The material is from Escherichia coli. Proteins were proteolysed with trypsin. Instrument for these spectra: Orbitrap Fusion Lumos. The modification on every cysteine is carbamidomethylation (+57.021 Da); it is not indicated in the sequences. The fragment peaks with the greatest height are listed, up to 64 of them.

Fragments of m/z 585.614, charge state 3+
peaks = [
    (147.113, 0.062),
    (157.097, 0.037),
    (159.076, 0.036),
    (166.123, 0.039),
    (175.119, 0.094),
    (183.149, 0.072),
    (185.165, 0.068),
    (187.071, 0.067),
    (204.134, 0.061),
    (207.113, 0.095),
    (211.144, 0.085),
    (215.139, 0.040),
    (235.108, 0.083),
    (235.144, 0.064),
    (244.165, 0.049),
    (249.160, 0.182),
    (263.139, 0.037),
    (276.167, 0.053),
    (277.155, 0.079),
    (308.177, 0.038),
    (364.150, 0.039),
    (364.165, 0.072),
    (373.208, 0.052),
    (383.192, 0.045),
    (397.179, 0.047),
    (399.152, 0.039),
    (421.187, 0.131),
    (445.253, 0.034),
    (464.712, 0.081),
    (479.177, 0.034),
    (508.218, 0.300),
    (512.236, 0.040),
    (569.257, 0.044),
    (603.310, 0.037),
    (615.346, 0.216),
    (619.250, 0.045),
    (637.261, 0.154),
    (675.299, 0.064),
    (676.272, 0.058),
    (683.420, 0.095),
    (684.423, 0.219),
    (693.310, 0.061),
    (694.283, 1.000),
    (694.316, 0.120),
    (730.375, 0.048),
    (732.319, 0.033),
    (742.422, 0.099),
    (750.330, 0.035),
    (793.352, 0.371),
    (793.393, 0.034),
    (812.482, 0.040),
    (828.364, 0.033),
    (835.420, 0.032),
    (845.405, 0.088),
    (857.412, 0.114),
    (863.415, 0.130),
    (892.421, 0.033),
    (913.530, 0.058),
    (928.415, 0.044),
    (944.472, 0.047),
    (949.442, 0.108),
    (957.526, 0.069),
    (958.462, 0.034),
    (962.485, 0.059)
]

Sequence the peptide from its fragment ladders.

Since the precursor at m/z 585.614 has charge 3+, its neutral mass is 1753.820 Da.

Reading the y ions from the C-terminus, with water plus a proton (19.018) as the start:
y1 147.113: +128.095 = K
y2 204.134: +57.021 = G
y3 364.165: +160.031 = C(+57.02)
y4 421.187: +57.022 = G
y5 508.218: +87.031 = S
y6 637.261: +129.043 = E
y7 694.283: +57.022 = G
y8 793.352: +99.069 = V
y9 892.421: +99.069 = V
y10 949.442: +57.021 = G
Mass difference, last y ion to MH+: 805.39 = a gap (residues unknown)

From the N-terminus, the b series, with one proton (1.007) as its origin:
b2 277.155: +276.148 = a gap that fits L/I + Y (order open)
b 693.310: +416.155 = a gap (residues unknown)
b 863.415: +170.105 = a gap that fits A + V, or G + L/I (order open)
b 962.485: +99.070 = V

Given the precursor mass, the b ion at 693.310 and the y ion at 949.442 break bonds that are 113.08 apart: L/I

Sequence with mass gaps: [gap 276.148][gap 416.155]LGVVGESGCGK. Read L as L or I.

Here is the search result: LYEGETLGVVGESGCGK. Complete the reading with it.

- LY: calculated 276.147, observed 276.148
- EGET: calculated 416.154, observed 416.155
Total: 1753.819 Da calculated, 1753.820 Da from the precursor.

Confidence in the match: confident
Peak labels:
m/z 147.113: y1
m/z 157.097: internal-GV
m/z 159.076: internal-EG-28
m/z 187.071: internal-EG
m/z 204.134: y2
m/z 215.139: internal-TL
m/z 249.160: a2
m/z 277.155: b2
m/z 364.165: y3
m/z 397.179: y8^2
m/z 421.187: y4
m/z 479.177: internal-YEGE
m/z 508.218: y5
m/z 619.250: y6-18
m/z 637.261: y6
m/z 675.299: b6-18
m/z 676.272: y7-18
m/z 693.310: b6
m/z 694.283: y7
m/z 793.352: y8
m/z 835.420: a8
m/z 845.405: b8-18
m/z 863.415: b8
m/z 892.421: y9
m/z 944.472: b9-18
m/z 949.442: y10
m/z 962.485: b9